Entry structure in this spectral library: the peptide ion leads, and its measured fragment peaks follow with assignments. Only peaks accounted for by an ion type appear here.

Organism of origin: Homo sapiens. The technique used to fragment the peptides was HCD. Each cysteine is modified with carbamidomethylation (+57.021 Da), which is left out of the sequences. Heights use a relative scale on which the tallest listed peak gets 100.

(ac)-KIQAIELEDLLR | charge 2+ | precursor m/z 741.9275
143.117 37 a1
171.113 10 b1
175.119 39 y1
256.201 100 a2
284.195 27 b2
401.287 9 y3
412.255 17 b3
483.291 11 b4
591.329 15 y10-H2O(2+)
758.446 17 y6
887.481 45 y7
1000.565 30 y8
1071.602 48 y9
1181.643 13 y10-H2O
1199.658 72 y10
P(correct): 0.90
Other contenders: K(ac)IQAIELEDLLR (confidence 0.05)

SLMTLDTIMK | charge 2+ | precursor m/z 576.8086
104.053 18 Imm-M
129.102 11 y1-H2O
130.087 7 y1-NH3
147.113 13 y1
173.129 100 a2
187.145 2 int(TL-CO)
197.129 1 int(TL-H2O)
201.123 36 b2
205.101 6 int(MT-CO)
215.140 2 int(TL)
233.095 5 int(MT)
245.132 1 int(LM)
278.153 11 y2
312.155 4 int(TLD-H2O)
330.165 8 int(TLD)
332.161 1 b3
391.239 3 y3
415.204 1 b4-H2O
431.216 4 int(TLDT)
467.737 2 y8-H2O(2+)
492.285 6 y4
607.313 8 y5
720.397 18 y6
803.432 1 y7-H2O
821.445 30 y7
952.486 25 y8
P(correct): 0.90

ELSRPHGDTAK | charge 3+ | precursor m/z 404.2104
110.072 13 Imm-H
129.102 54 y1-H2O
130.086 50 y1-NH3
147.113 41 y1
207.124 14 int(PH-CO)
215.139 46 a2
218.150 13 y2
225.123 7 b2-H2O
235.119 6 int(PH)
244.140 8 int(SR)
256.093 7 int(GDT-H2O)
274.103 8 int(GDT)
312.155 4 b3-H2O
319.197 25 y3
351.687 26 b6-H2O(2+)
354.176 4 y7-H2O(2+)
363.182 9 y7(2+)
380.198 13 b7-H2O(2+)
398.207 82 parent-H2O(3+)
407.166 6 int(PHGD)
434.224 5 y4
437.712 100 b8-H2O(2+)
446.717 5 b8(2+)
468.256 48 b4-H2O
476.238 10 y9-NH3(2+)
478.250 4 int(SRPH)
484.749 67 y9(2+)
486.263 5 b4
488.236 39 b9-H2O(2+)
491.246 32 y5
523.755 15 b10-H2O(2+)
532.760 16 b10(2+)
541.291 16 y10(2+)
565.309 9 b5-H2O
628.305 8 y6
702.368 18 b6-H2O
725.357 12 y7
874.416 10 b8-H2O
P(correct): 0.99

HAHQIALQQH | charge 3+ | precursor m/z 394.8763
110.072 73 Imm-H
156.077 61 y1
173.586 4 b3(2+)
181.109 4 a2
209.104 31 b2
237.615 51 b4(2+)
242.152 7 int(QI)
257.125 6 int(QQ)
266.125 26 y2-H2O
267.109 29 y2-NH3
284.136 7 y2
294.156 11 b5(2+)
313.187 4 int(QIA)
321.162 6 b6-NH3(2+)
328.153 100 b3-H2O
329.676 14 b6(2+)
346.161 23 b3
370.210 4 int(LQQ)
456.214 3 b4-H2O
474.222 30 b4
525.282 12 y4
596.316 23 y5
658.342 6 b6
P(correct): 0.99